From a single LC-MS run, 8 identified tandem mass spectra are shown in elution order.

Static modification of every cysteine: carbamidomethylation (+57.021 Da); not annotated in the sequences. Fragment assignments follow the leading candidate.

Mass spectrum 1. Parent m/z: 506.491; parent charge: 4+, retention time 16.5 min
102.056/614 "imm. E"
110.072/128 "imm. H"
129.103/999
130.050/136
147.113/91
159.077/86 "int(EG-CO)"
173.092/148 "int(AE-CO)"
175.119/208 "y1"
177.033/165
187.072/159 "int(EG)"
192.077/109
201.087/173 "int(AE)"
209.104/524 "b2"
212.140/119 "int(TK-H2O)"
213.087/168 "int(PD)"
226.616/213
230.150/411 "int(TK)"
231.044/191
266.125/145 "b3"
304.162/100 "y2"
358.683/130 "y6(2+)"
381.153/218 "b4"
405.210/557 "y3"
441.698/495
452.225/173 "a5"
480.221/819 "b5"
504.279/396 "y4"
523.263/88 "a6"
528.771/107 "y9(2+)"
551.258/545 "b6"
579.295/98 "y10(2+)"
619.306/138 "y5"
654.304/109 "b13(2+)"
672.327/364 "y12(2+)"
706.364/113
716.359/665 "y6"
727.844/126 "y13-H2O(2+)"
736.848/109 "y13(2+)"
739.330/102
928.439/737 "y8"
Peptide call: AHGN[Deamidated]VAEGETKPDPDVTER
Probability: 0.99
Precursor neutral mass: 2021.935 Da | Residues whose order the peaks leave open: A1-H2, G8-E9, P12-D13

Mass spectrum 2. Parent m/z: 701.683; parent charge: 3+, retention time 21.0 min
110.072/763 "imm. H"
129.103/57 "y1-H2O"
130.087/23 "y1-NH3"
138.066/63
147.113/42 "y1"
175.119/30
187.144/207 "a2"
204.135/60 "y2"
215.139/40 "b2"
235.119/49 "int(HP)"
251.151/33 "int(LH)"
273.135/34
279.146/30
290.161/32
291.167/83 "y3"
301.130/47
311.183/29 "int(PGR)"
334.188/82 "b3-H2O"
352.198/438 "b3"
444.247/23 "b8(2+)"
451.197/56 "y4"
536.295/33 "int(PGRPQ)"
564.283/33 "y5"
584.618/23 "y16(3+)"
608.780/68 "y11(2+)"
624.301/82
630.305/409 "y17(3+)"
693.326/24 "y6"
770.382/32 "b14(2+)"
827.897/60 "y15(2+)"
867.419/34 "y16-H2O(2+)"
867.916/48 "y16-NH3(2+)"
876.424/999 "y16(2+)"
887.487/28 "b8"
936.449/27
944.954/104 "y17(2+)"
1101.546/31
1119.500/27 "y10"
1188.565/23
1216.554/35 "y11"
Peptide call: TLHPGRPQPPAEEELCSGK
Probability: 0.99
Precursor neutral mass: 2102.027 Da | Residues whose order the peaks leave open: T1-L2, G5-Q8, P10-E13

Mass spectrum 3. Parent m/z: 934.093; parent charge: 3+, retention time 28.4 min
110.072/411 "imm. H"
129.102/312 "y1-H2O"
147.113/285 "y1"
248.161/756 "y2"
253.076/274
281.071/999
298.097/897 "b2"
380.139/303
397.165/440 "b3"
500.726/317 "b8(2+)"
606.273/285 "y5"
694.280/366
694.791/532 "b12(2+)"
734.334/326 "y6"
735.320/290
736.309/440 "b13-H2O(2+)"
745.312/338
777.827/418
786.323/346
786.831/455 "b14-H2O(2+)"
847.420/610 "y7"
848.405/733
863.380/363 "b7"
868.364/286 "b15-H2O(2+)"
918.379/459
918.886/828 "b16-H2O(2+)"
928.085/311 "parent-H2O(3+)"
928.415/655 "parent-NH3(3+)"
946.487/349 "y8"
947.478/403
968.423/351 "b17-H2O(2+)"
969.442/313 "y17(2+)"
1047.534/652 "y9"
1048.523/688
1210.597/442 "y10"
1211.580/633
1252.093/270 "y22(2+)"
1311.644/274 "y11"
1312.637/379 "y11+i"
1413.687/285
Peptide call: CHVTDHIHAGMETTYTVLQNEDTK
Probability: 0.99
Precursor neutral mass: 2799.257 Da | Residues whose order the peaks leave open: C1-H2, T4-I7, A9-E12, N20-D22

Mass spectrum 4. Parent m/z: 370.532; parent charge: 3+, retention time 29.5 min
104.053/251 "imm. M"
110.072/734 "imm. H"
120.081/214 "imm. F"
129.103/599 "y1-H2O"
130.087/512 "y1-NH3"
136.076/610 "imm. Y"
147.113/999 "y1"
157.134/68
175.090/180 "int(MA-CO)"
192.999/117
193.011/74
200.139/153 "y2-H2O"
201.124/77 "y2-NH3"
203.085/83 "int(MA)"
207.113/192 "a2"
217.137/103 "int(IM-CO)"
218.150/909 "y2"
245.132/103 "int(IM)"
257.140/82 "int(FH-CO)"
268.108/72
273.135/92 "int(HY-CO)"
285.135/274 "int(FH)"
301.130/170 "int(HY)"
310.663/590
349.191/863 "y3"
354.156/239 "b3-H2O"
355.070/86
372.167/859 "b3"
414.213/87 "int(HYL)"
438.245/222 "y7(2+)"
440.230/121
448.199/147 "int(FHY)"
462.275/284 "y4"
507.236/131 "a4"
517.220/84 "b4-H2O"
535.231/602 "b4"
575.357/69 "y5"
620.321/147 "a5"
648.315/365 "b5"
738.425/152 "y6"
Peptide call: SFHYLIMAK
Probability: 0.99
Precursor neutral mass: 1108.574 Da | Residues whose order the peaks leave open: S1-F2

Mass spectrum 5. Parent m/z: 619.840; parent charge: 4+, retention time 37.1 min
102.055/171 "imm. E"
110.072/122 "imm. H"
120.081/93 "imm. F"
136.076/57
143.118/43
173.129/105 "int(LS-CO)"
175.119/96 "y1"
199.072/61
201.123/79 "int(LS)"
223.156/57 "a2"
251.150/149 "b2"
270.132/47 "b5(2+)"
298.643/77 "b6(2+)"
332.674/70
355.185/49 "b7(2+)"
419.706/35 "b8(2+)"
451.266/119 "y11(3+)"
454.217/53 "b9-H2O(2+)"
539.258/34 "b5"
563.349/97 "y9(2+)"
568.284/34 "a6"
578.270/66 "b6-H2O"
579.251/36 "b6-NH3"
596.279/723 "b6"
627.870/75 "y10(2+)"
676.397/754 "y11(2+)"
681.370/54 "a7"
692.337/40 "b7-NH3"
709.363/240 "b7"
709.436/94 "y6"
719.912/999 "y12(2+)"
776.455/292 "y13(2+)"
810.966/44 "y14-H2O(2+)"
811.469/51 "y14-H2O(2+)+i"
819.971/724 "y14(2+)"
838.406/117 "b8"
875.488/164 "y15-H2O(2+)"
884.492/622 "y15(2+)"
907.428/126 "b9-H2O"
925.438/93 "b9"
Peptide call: HLSSNGLESLSPEFLRPVPQLR
Probability: 0.99
Precursor neutral mass: 2475.331 Da | Residues whose order the peaks leave open: H1-L2, S3-N5, F14-R16, P17-L21

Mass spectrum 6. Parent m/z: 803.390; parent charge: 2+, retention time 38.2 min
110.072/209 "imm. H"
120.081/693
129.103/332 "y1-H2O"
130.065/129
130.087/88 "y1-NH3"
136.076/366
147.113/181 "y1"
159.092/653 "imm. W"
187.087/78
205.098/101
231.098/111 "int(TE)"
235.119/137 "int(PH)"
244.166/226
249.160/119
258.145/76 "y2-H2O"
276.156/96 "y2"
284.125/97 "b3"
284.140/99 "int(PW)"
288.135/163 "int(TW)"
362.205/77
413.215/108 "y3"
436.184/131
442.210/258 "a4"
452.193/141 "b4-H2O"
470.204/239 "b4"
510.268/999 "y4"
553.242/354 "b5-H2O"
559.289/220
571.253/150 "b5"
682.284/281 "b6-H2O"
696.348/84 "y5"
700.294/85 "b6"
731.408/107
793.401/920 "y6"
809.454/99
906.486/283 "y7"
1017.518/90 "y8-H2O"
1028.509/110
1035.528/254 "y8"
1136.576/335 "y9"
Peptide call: [Gln->pyro-Glu]-QATWTELPWPHEK
Probability: 0.99
Precursor neutral mass: 1604.765 Da | Residues whose order the peaks leave open: Q1-T3

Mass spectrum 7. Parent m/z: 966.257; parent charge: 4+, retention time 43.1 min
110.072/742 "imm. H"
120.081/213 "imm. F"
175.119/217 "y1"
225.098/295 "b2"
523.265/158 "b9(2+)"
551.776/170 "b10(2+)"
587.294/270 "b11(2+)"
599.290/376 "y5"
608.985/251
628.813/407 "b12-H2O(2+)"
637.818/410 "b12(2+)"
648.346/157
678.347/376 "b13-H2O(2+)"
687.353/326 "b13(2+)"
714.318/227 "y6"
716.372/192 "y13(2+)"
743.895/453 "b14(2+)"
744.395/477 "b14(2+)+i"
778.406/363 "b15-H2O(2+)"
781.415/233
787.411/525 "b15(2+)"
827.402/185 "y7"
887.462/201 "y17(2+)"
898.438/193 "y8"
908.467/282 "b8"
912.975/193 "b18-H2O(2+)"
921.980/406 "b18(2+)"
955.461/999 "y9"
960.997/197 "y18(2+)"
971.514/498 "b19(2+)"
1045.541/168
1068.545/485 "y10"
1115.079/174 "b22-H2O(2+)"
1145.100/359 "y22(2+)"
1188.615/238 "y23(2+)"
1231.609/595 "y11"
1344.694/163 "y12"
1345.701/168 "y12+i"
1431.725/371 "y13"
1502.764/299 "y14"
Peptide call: HSELWGVVHGATVLSPTAVFGTLASLYLGALDHTADR
Probability: 0.99
Precursor neutral mass: 3860.999 Da | Residues whose order the peaks leave open: H1-S2, E3-V8, P16-A18, G21-L23, H33-D36

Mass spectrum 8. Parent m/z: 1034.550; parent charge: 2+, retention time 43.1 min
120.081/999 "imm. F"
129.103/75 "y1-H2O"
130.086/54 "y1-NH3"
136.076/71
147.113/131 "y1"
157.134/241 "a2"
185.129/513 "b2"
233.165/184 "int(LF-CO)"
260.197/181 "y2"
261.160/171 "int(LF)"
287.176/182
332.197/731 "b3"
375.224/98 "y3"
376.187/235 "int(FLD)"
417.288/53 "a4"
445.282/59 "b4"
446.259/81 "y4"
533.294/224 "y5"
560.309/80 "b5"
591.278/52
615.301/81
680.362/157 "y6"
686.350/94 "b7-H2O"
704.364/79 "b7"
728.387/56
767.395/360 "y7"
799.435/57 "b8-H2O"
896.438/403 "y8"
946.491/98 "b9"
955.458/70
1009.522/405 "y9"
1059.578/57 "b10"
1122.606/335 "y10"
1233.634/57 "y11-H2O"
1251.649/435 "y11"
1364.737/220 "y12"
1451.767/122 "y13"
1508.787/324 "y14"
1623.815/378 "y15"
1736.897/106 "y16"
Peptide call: ALFLDGSLELLESFSADIK
Probability: 0.99
Precursor neutral mass: 2067.085 Da | Residues whose order the peaks leave open: A1-L2

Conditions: In terms of species, the sample is from Homo sapiens. Recorded for this sample: material: blood plasma. For these spectra the fragmentation method was HCD.